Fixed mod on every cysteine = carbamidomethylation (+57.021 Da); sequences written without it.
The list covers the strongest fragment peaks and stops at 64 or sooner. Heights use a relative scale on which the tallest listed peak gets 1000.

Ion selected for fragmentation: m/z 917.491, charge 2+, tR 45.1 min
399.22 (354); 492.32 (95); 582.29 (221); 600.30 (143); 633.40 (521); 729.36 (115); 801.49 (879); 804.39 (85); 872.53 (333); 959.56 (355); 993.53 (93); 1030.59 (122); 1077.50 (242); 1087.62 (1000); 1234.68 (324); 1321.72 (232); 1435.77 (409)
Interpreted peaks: [(399.22, "b4+"), (492.32, "int(PAPLL)"), (582.29, "b6-H2O+"), (600.30, "b6+"), (633.40, "y5+"), (729.36, "b7-H2O+"), (801.49, "y7+"), (804.39, "b8+"), (872.53, "y8+"), (959.56, "y9+"), (1030.59, "y10+"), (1087.62, "y11+"), (1234.68, "y12+"), (1321.72, "y13+"), (1435.77, "y14+")]
Match: [+27.9949]-SIGINSFGASAPAPLLYK (0.80); or S[+27.9949]IGINSFGASAPAPLLYK (0.10)
Precursor neutral mass: 1832.967 Da

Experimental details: Taxonomy: Arabidopsis thaliana. Cleavage enzyme: trypsin. Instrument of acquisition: Q Exactive.